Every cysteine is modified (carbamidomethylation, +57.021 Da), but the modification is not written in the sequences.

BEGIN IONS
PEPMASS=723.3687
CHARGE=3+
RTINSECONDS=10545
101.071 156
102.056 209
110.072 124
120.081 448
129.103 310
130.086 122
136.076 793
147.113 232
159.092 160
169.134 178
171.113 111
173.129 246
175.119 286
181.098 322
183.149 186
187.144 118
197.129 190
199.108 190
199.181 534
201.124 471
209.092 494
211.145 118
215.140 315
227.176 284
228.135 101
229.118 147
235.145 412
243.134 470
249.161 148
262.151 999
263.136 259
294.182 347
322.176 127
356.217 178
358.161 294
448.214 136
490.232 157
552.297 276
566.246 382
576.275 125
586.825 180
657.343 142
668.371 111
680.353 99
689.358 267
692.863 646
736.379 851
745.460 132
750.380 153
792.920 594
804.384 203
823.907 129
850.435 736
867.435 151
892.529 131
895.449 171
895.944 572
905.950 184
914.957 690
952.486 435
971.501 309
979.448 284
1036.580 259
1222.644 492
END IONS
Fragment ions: 262.151 is y2; 736.379 is y13 2+; 850.435 is y15 2+; 914.957 is y16 2+; 692.863 is y12 2+; 792.920 is y14 2+; 209.092 is b2-H2O; 566.246 is b5-H2O; 971.501 is y17 2+; 358.161 is int IED; 175.119 is y1; 689.358 is y6; 102.056 is a1; 804.384 is y7; 199.108 is a2; 905.950 is y16-H2O 2+; 586.825 is y10 2+; 101.071 is Q immonium; 448.214 is y4; 322.176 is b3-H2O; 576.275 is y5; 680.353 is y18 3+
Candidates, best first: {"EPIEDLSPDRVLDLQADSR": "confident, 99%"}
Modified residues: none | Molecular formula: C91H150N26O35 | Calculated mass: 2167.0757 Da | Mass error: +4.0 ppm | Cleavages seen: 14 of 18 | Residues whose order the peaks leave open: P8-D9, R10-L12, A16-D17

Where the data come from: Taxonomy: Homo sapiens. Sample conditions: material: cell line; strain: TOV112D. Digestion enzyme: trypsin. Frag. method: HCD.